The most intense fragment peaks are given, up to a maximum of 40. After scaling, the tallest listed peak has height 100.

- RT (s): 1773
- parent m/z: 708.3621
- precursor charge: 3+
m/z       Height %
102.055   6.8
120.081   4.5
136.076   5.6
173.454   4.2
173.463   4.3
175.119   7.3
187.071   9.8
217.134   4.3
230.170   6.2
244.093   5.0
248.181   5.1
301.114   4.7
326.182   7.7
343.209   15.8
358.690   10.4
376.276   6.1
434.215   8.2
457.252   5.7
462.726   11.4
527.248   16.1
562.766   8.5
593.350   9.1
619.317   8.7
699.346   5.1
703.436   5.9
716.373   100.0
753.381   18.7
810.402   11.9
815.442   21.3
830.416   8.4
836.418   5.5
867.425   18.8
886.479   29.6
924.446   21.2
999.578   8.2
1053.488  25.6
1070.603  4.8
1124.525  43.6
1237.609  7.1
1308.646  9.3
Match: [+229.1629]-LSYC[+57.0215]GGGEALAVPFEPAR, confident, 99%
Modifications: a TMT 6/10/11-plex tag on the N-terminus and carbamidomethylation on C4
Formula: C92[13C]4H148N23[15N]O28S
Monoisotopic mass: 2122.0720 Da
Mass error: -3.6 ppm
Share of listed intensity explained: 80%
Backbone bonds with an ion: 13 of 17
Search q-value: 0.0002
Peak identities: [(175.119, "y1"), (343.209, "y3"), (619.317, "y5"), (716.373, "y6"), (358.690, "y6++"), (815.442, "y7"), (886.479, "y8"), (1070.603, "y10"), (593.350, "b3"), (753.381, "b4"), (810.402, "b5"), (867.425, "b6"), (924.446, "b7"), (1053.488, "b8"), (1124.525, "b9"), (1237.609, "b10"), (1308.646, "b11"), (326.182, "y3-NH3"), (699.346, "y6-NH3"), (187.071, "int(GE)"), (244.093, "int(GGE)"), (301.114, "int(GGGE)"), (102.055, "immonium E"), (120.081, "immonium F"), (136.076, "immonium Y"), (230.170, "tag ion")]

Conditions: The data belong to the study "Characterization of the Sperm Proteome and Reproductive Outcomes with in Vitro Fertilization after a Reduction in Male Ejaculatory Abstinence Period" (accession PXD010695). The biological material was derived from Homo sapiens. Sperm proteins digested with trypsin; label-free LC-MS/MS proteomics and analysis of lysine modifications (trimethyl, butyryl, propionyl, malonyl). Sample conditions: material: sperm from semen; clinical group: normal. Digestion protease: trypsin. Instrument: Orbitrap Fusion (fragmentation by HCD).